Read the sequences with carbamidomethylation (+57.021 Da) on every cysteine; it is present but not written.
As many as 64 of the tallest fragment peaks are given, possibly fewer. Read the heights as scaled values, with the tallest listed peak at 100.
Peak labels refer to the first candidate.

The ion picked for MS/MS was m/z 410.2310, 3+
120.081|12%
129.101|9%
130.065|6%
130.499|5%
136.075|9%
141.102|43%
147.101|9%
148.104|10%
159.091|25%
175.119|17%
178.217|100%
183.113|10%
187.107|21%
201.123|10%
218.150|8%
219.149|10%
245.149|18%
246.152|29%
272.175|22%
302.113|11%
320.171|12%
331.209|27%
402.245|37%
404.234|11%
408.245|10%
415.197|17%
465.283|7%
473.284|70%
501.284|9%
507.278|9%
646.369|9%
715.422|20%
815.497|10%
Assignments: 175.119 = y1 +R | 331.209 = y3 +GV | 402.245 = y4 +A | 473.284 = y5 +A | 715.422 = y6 +K(+114.04) | 415.197 = b3 +IWD | 272.175 = a2 | 159.091 = immonium W
Ranking:
1) IWDVK(+114.04)AAGVR, 0.99
PTMs: a diglycine remnant of ubiquitin on K5 | Elemental formula: C55H89N17O15 | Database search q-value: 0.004 | Protein: Peroxisomal targeting signal 2 receptor (PEX7, O00628) | Location: 182-191 | Measured neutral mass: 1227.671 Da

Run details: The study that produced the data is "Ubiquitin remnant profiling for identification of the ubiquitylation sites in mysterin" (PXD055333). The analysed material came from Homo sapiens. Recorded for this sample: strain: HEK293T; material: cells; extract: K-ε-GG ubiquitin remnant peptide enrichment. For digestion, trypsin was used. Note that the data were acquired on Orbitrap Fusion Lumos with HCD fragmentation.